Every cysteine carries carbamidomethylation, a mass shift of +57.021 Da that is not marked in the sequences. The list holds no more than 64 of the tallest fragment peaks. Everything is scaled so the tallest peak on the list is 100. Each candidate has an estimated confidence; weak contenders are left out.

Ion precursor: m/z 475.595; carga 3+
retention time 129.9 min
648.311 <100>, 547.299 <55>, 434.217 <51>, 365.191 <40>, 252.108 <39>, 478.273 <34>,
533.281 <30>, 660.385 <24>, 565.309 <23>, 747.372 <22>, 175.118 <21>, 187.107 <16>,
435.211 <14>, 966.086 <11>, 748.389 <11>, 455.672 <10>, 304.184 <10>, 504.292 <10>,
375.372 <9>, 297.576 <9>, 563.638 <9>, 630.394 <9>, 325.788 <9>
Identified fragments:
648.311 → y(5)
547.299 → b(5)-H2O
434.217 → y(3)
365.191 → b(3)
252.108 → b(2)
478.273 → b(4)
533.281 → y(4)
660.385 → b(6)-H2O
565.309 → b(5)
747.372 → y(6)
175.118 → y(1)
Call: (carb)-AHLLSLVDVMQR
Match confidence: 90%
Modifications: carbamylation on the N-terminus
Calculated mass: 1423.7606 Da
Intensity explained: 77%
Neutral mass: 1423.763 Da

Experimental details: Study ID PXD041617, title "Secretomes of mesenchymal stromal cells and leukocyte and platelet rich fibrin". Sample from Homo sapiens. Conditions of this sample: material: L-PRF conditioned medium; extract: conditioned medium, 3 kDa ultrafiltration. Proteins were subjected to digestion with trypsin. Peptides were fragmented with HCD and the spectra were recorded on LTQ Orbitrap Elite.